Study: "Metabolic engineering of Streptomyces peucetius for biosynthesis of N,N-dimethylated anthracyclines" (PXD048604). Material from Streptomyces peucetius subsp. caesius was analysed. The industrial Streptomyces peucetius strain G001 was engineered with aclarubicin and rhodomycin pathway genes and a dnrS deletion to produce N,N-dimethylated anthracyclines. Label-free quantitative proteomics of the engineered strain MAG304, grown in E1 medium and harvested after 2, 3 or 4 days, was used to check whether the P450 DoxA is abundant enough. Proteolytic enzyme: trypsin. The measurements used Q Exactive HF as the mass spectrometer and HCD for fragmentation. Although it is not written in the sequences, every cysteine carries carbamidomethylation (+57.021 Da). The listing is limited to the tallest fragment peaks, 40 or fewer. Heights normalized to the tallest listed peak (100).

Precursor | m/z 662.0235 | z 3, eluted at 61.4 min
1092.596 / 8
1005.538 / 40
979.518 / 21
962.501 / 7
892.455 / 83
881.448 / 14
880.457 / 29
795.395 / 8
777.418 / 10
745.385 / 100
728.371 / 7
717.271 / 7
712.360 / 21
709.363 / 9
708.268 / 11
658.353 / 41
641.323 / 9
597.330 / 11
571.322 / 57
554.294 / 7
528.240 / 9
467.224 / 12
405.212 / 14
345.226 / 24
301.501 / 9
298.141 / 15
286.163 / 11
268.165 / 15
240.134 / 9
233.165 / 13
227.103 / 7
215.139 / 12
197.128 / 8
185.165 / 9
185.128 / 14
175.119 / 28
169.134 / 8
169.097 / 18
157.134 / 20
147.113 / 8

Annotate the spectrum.
y1 +R (175.12); y3 +AV (345.23); y5 +PE (571.32); y5^2 (286.16); y6 +S (658.35); y7 +S (745.39); y8 +F (892.46); y9 +L (1005.54); b2 +AL (185.13); b6 (597.33); b7 +D (712.36); b9 +PA (880.46); b10 +V (979.52); b11 +L (1092.60); y5-17 (554.29); y6-17 (641.32); y7-17 (728.37); b5-17 (467.22); b10-17 (962.50); a2 (157.13); int PA (169.10); int PE (227.10); int PAV (268.17); int PEA (298.14)

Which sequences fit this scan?
#1 ALQGNLDPAVLFSSPEAVR, very high, 99%